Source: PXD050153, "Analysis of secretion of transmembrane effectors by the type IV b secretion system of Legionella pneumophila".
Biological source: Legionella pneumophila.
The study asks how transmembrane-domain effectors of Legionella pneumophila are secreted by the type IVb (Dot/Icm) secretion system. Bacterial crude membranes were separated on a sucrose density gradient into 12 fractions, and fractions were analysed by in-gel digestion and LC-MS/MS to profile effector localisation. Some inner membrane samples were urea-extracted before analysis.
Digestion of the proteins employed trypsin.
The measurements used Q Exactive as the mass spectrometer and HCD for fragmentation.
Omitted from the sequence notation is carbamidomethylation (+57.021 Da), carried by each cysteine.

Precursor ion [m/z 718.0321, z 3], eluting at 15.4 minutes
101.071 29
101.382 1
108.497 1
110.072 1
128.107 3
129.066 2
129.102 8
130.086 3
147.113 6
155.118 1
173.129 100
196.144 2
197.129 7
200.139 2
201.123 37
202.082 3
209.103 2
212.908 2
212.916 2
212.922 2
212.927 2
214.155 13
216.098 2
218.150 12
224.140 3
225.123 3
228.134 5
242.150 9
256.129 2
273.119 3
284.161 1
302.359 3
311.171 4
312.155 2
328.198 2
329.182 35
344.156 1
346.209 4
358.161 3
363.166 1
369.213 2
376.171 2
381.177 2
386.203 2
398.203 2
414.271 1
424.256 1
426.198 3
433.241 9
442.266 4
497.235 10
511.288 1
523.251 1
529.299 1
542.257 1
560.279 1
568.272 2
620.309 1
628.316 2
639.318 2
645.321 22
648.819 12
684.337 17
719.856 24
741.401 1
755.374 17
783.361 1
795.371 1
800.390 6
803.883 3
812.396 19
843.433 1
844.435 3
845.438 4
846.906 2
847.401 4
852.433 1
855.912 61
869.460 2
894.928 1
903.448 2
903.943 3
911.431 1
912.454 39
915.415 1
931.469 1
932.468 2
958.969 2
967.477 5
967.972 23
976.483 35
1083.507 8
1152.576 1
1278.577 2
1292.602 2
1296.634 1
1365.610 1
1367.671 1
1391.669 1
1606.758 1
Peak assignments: 147.113 [y1], 218.150 [y2], 346.209 [y3], 433.241 [y4], 800.390 [y8], 915.415 [y9], 1083.507 [y11], 542.257 [y11 2+], 620.309 [y12 2+], 1296.634 [y13], 648.819 [y13 2+], 1367.671 [y14], 684.337 [y14 2+], 719.856 [y15 2+], 755.374 [y16 2+], 812.396 [y17 2+], 855.912 [y18 2+], 912.454 [y19 2+], 976.483 [y20 2+], 201.123 [b2], 329.182 [b3], 442.266 [b4], 529.299 [b5], 903.943 [b19 2+], 967.972 [b20 2+], 129.102 [y1-H2O], 130.086 [y1-NH3], 200.139 [y2-H2O], 328.198 [y3-H2O], 783.361 [y8-NH3], 1606.758 [y17-NH3], 803.883 [y17-NH3 2+], 846.906 [y18-H2O 2+], 847.401 [y18-NH3 2+], 903.448 [y19-H2O 2+], 967.477 [y20-H2O 2+], 311.171 [b3-H2O], 312.155 [b3-NH3], 424.256 [b4-H2O], 511.288 [b5-H2O], 894.928 [b19-H2O 2+], 958.969 [b20-H2O 2+], 173.129 [a2], 414.271 [a4], 129.066 [internal AG], 202.082 [internal SN], 214.155 [internal QL-CO], 216.098 [internal SQ], 228.134 [internal VQ], 242.150 [internal QL], 273.119 [internal SNA], 344.156 [internal SNAA], 386.203 [internal LSNA], 101.071 [imm. Q]
Suggested sequence: TVQLSNAAAGRPADNGN(-nh3)VSQAK 0.35 / TVQLSNAAAGRPADN(-nh3)GNVSQAK 0.35
The site of the modification is ambiguous.